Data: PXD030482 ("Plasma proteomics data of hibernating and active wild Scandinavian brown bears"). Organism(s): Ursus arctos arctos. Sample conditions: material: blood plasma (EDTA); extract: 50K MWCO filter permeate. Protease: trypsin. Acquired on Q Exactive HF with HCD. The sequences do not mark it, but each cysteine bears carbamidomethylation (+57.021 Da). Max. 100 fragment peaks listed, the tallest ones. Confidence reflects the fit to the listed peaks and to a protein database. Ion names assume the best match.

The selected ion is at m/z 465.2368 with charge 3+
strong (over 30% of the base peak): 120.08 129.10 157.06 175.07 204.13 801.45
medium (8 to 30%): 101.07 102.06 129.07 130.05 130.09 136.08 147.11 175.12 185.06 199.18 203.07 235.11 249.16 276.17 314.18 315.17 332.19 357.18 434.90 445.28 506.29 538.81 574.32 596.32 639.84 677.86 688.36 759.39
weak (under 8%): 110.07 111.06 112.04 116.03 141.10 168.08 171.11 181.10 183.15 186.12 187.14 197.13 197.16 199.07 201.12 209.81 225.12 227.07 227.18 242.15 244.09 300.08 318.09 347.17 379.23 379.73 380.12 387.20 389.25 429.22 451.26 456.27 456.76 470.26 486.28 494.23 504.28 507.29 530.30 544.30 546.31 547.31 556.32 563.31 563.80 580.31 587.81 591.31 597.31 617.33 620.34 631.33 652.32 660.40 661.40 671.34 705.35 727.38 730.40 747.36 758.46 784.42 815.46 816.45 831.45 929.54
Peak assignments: 147.11 (y1); 204.13 (y2); 332.19 (y3); 445.28 (y4); 574.32 (y5); 688.36 (y6); 801.45 (y7); 929.54 (y8); 538.81 (y9++); 596.32 (y10++); 639.84 (y11++); 203.07 (b2); 318.09 (b3); 129.10 (y1-H2O); 130.09 (y1-NH3); 186.12 (y2-H2O); 314.18 (y3-H2O); 315.17 (y3-NH3); 556.32 (y5-H2O); 671.34 (y6-NH3); 784.42 (y7-NH3); 456.27 (y8-H2O++); 456.76 (y8-NH3++); 530.30 (y9-NH3++); 587.81 (y10-NH3++); 631.33 (y11-NH3++); 185.06 (b2-H2O); 300.08 (b3-H2O); 175.07 (a2); 242.15 (int(LQ)); 244.09 (int(NE)); 276.17 (int(FK)); 357.18 (int(LNE)); 389.25 (int(FKL)); 470.26 (int(LNEL)); 504.28 (int(DFKL)); 101.07 (Q immonium); 102.06 (E immonium); 120.08 (F immonium)
Candidates:
  N[Deamidated]SDFKLNELQGK, confident
Monoisotopic mass: 1392.6885 Da
Bond coverage: 11 of 11
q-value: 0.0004
Precursor neutral mass: 1392.689 Da
Order taken from the database: none